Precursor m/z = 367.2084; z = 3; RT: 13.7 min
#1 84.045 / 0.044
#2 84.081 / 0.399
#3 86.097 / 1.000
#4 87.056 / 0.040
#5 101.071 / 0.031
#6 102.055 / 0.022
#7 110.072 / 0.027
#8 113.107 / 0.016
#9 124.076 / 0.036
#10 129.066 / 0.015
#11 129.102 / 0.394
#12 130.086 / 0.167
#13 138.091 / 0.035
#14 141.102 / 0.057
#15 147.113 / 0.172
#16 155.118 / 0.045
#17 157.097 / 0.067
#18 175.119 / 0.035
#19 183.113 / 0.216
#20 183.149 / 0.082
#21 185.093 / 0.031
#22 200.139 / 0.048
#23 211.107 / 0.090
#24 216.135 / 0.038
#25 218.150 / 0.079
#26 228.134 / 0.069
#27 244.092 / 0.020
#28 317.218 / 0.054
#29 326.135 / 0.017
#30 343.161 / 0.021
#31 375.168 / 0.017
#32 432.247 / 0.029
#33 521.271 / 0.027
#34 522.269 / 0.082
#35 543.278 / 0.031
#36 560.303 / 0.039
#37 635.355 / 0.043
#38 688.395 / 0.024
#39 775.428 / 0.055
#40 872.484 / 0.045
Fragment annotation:
  147.11 y1
  218.15 y2
  317.22 y3
  432.25 y4
  560.30 y5
  688.40 y6
  775.43 y7
  872.48 y8
  228.13 b2
  129.10 y1-H2O
  130.09 y1-NH3
  543.28 y5-NH3
  211.11 b2-NH3
  200.14 a2
  157.10 PS-CO internal
  185.09 PS internal
  216.14 SK internal
  244.09 QD internal
  343.16 QDV internal
  84.05 imm(Q-NH3)
  84.08 imm(K-NH3)
  86.10 imm(L/I)
  87.06 imm(N)
  101.07 imm(Q)
Candidates, best first:
- INPSKQDVAK: 0.99
Modifications: none
Theoretical neutral mass: 1098.6033 Da
Explained intensity: 79%
Bonds covered: 8 of 9
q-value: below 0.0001
Organism: Priestia megaterium
Precursor neutral mass: 1098.603 Da

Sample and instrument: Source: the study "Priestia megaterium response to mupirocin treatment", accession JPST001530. Source organism: Priestia megaterium NBRC 15308 = ATCC 14581. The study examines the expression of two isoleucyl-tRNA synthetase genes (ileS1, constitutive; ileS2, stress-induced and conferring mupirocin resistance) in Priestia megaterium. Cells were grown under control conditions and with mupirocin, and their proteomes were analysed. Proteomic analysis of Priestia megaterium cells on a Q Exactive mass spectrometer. Sample conditions: strain: NBRC 15308 (ATCC 14581). Protease: trypsin. Recorded on Q Exactive.